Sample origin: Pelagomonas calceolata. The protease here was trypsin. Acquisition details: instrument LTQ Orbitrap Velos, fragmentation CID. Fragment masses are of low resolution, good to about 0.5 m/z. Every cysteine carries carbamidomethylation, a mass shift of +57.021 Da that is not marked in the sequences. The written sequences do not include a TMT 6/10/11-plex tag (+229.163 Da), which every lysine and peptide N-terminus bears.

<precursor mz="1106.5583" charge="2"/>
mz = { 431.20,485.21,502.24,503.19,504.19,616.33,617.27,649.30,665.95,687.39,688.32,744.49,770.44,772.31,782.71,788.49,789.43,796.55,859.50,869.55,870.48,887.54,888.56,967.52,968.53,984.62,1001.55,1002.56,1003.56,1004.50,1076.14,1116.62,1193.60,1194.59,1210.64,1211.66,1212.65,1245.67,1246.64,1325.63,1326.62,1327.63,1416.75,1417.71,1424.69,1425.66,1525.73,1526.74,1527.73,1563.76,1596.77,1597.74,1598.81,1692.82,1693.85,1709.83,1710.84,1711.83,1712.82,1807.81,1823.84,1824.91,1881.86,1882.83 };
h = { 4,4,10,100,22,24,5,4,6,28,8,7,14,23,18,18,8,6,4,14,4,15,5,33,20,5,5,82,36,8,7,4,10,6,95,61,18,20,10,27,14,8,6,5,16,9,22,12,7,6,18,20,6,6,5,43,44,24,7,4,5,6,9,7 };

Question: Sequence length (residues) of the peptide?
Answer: 18 amino acid residues.

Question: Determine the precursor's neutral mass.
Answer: 2211.102 Da, the result of (m/z minus 1.00728) times 2.

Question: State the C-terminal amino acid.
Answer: Arginine, written R.

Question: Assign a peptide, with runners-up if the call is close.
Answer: TGDIATVDNEGNFFIVDR [near certain]

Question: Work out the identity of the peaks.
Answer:
| m/z | ion |
|---|---|
| 502.24 | y4 |
| 503.19 | b3 |
| 504.19 | b3 13C |
| 616.33 | b4 |
| 617.27 | b4 13C |
| 649.30 | y5 |
| 687.39 | b5 |
| 688.32 | b5 13C |
| 770.44 | b6-H2O |
| 788.49 | b6 |
| 789.43 | b6 13C |
| 796.55 | y6 |
| 859.50 | a7 |
| 869.55 | b7-H2O |
| 887.54 | b7 |
| 888.56 | b7 13C |
| 967.52 | y8 |
| 968.53 | y8 13C |
| 984.62 | b8-H2O |
| 1002.56 | b8 |
| 1003.56 | b8 13C |
| 1116.62 | b9 |
| 1193.60 | y10-NH3 |
| 1194.59 | y10-NH3 13C |
| 1210.64 | y10 |
| 1211.66 | y10 13C |
| 1245.67 | b10 |
| 1246.64 | b10 13C |
| 1325.63 | y11 |
| 1326.62 | y11 13C |
| 1416.75 | b12 |
| 1417.71 | b12 13C |
| 1424.69 | y12 |
| 1425.66 | y12 13C |
| 1525.73 | y13 |
| 1526.74 | y13 13C |
| 1563.76 | b13 |
| 1596.77 | y14 |
| 1597.74 | y14 13C |
| 1709.83 | y15 |
| 1807.81 | y16-NH3 |
| 1823.84 | b15 |
| 1881.86 | y17 |
| 1882.83 | y17 13C |

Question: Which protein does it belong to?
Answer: 4-coumarate--CoA ligase (PCAL00307_LOCUS15546, A0A7S4EAI3), residues 446 to 463.